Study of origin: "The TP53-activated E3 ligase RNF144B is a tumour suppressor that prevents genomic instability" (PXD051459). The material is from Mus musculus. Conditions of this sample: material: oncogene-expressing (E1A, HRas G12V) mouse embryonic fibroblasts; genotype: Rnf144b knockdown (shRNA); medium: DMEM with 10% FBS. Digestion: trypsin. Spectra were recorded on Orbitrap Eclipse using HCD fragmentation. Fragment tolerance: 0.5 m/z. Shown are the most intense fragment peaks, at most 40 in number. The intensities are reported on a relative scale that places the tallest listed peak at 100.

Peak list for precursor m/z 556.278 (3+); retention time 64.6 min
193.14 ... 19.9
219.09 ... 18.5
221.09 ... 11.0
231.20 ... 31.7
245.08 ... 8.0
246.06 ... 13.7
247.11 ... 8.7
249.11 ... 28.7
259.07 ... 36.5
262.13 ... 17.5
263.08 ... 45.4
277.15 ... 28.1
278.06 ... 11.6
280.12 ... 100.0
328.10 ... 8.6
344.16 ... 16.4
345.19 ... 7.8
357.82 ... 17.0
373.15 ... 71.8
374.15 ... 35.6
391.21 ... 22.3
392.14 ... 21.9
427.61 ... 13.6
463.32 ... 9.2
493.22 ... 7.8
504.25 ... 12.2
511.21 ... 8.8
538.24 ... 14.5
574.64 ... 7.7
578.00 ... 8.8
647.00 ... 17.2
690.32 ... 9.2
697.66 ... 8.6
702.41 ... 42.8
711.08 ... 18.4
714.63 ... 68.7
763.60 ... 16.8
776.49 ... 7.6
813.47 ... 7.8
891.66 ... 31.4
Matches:
1. NMQN[Deamidated]VEHVPLTLDR	long shot, 35%
2. N[Deamidated]MQNVEHVPLTLDR	long shot, 30%
3. NMQ[Deamidated]NVEHVPLTLDR	long shot, 5%
The doubt is over which residue is modified.
Measured neutral mass: 1665.812 Da
Identified fragments (top candidate):
| m/z | ion |
|---|---|
| 245.08 | b4^2 |
| 246.06 | b2 |
| 357.82 | y6^2 |
| 427.61 | b7^2 |
| 504.25 | y4 |
| 714.63 | y6 |
| 813.47 | y7 |